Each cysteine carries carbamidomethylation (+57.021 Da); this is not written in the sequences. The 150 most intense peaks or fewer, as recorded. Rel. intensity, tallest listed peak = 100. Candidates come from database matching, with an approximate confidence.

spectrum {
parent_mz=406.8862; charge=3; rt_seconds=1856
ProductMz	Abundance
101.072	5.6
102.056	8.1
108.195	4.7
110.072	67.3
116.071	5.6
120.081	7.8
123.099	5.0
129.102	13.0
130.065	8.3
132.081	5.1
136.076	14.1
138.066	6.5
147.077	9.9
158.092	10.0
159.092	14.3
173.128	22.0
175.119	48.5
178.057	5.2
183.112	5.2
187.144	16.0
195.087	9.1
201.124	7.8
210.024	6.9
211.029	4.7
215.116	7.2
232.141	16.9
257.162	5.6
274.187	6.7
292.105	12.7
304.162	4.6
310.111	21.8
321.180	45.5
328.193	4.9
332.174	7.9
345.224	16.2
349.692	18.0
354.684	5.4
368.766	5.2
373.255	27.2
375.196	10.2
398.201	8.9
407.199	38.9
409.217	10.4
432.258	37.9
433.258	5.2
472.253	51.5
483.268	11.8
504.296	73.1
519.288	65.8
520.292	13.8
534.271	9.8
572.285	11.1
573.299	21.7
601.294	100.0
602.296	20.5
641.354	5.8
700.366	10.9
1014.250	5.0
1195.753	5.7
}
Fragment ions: 102.056 -> imm. E, 158.092 -> y1-17, 175.119 -> y1, 215.116 -> y2-17, 232.141 -> y2, 345.224 -> y3, 432.258 -> y4, 433.258 -> y4+i, 472.253 -> b4, 519.288 -> y5, 520.292 -> y5+i, 573.299 -> a5, 601.294 -> b5, 602.296 -> b5+i, 700.366 -> b6
Top hit: TRVDEVSSLGR
Conf.: 99%
Alternative assignments: none close
Explained intensity: 42%
Bonds covered: 7 of 10
Stretches of unproven order: T1-D4

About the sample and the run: The proteins had been digested by trypsin.